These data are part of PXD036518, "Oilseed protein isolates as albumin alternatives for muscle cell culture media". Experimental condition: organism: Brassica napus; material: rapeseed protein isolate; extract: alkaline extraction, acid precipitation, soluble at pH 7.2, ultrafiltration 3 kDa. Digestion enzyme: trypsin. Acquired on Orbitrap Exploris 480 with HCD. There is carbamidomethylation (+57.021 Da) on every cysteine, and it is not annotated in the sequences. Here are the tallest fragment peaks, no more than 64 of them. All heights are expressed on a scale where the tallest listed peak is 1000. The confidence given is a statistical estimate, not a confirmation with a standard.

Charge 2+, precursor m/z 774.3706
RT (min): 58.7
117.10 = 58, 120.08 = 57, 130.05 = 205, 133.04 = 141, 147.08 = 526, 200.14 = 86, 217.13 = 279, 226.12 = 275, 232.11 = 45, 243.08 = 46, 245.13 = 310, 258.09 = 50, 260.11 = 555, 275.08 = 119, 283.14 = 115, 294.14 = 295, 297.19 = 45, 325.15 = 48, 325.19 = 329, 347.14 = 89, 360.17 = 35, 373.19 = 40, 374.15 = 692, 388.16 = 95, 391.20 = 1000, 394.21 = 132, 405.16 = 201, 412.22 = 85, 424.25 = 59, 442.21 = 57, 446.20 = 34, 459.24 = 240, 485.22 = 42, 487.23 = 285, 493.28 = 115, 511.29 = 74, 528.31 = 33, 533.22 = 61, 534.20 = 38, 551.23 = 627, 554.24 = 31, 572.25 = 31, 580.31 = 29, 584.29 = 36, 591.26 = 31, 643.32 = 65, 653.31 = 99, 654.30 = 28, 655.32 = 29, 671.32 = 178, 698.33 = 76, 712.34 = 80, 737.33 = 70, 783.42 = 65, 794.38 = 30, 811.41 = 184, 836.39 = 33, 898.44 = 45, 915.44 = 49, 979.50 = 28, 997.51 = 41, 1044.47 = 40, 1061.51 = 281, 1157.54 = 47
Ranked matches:
* VCNIPQVSVCPFQ [near certain]
Monoisotopic mass: 1546.7272 Da; Cleavages seen: 11 of 12; Neutral mass: 1546.727 Da; Termini: one end was not made by the enzyme
Interpreted peaks:
391.20,y3
374.15,b3
551.23,y4
260.11,b2
147.08,y1
325.19,int NIP
245.13,int PF
294.14,y2
487.23,b4
1061.51,y9
217.13,int PF-CO
226.12,int PQ
459.24,a4
130.05,y1-NH3
405.16,int CPF
811.41,b7
671.32,int PQVSVC
133.04,C(cam) immonium
275.08,int CN
388.16,int CNI
347.14,int SVC
412.22,int PQVS
712.34,b6
511.29,int PQVSV
737.33,y6
783.42,a7
533.22,y4-H2O
120.08,F immonium
258.09,int CP
1157.54,b10
232.11,a2
898.44,b8
485.22,int CNIP
997.51,b9
1044.47,y9-NH3
373.19,y3-H2O
534.20,y4-NH3
584.29,b5
446.20,int VSVC
836.39,y7
794.38,b7-NH3
979.50,b9-H2O